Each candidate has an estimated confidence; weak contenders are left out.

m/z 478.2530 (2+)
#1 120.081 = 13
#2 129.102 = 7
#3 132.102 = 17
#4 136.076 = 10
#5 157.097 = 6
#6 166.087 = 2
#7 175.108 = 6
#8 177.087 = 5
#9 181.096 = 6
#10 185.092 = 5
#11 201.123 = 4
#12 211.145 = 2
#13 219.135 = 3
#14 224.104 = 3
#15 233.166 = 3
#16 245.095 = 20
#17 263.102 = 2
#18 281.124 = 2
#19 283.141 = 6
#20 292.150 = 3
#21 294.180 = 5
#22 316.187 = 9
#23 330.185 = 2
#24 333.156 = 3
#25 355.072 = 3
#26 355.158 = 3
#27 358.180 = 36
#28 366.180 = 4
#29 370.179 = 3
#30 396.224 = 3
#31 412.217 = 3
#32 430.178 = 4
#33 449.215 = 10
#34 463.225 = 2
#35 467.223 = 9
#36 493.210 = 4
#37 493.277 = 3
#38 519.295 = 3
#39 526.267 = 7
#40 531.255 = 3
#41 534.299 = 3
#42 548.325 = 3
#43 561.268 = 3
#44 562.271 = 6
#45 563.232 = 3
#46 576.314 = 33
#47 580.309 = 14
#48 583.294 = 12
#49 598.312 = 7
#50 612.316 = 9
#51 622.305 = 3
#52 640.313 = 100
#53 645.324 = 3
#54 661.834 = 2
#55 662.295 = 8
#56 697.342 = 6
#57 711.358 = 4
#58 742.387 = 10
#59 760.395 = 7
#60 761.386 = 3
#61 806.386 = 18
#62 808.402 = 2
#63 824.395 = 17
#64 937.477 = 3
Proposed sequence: M(+15.99)PLPAGGPSI
Probability correct: 99%
Other possibilities: n/a
Molecular formula: C42H70N10O13S
Calculated monoisotopic mass: 954.4845 Da
Matched intensity: 70%
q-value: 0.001
Marked peaks: 132.102 is y1, 157.097 is internal-PS-CO, 181.096 is b2-CH4SO, 185.092 is internal-PS, 201.123 is y2-H2O, 211.145 is internal-PL, 219.135 is y2, 245.095 is b2, 283.141 is internal-PAGG, 294.180 is b3-CH4SO, 316.187 is y3, 330.185 is a3, 358.180 is b3, 412.217 is y5-H2O, 467.223 is internal-PAGGPS, 493.277 is internal-PLPAGG, 519.295 is b6-CH4SO, 526.267 is b5, 576.314 is b7-CH4SO, 580.309 is y7-H2O, 583.294 is b6, 598.312 is y7, 612.316 is a7, 622.305 is b7-H2O, 640.313 is b7, 760.395 is b9-CH4SO, 806.386 is b9-H2O, 824.395 is b9

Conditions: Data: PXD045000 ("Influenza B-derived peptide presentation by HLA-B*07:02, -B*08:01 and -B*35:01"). The analysed material came from Homo sapiens. Experimental condition: strain: C1R.B*35:01; material: B-lymphoblastoid cells; genotype: transfected with HLA-B*35:01; treatment: uninfected; extract: HLA class I peptides immunopurified with W6/32 antibody; fraction: pool 9. A protease was not used on the sample before the peptides were measured. Recorded on Q Exactive.